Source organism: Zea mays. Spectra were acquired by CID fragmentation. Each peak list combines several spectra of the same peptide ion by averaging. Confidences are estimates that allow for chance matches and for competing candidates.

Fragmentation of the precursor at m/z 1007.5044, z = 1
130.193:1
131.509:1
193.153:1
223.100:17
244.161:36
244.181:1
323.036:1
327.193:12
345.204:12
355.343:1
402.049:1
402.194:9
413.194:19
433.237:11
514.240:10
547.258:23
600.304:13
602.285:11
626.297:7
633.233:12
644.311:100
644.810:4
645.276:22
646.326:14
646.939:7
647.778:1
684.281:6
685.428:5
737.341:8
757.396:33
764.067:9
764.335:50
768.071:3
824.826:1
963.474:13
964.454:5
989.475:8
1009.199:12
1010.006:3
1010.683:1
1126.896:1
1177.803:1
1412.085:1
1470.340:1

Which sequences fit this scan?
SYLPSDTPK
Match confidence: 99%
Could also be: none

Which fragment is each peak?
223.100 is a2; 244.161 is y2; 327.193 is y3-H2O; 345.204 is y3; 413.194 is int LPSD; 547.258 is y5; 626.297 is y6-H2O; 644.311 is y6; 645.276 is b6-H2O; 757.396 is y7; 764.335 is b7; 989.475 is precursor-H2O

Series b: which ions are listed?
b7.

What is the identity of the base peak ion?
Identity of m/z 644.311: y6 - the last 6 residues (PSDTPK), charge 1+.

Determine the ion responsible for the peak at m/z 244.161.
The signal at m/z 244.161 is annotated y2: the last 2 residues (PK), charge 1+.

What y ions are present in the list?
y2, y3, y5, y6 and y7.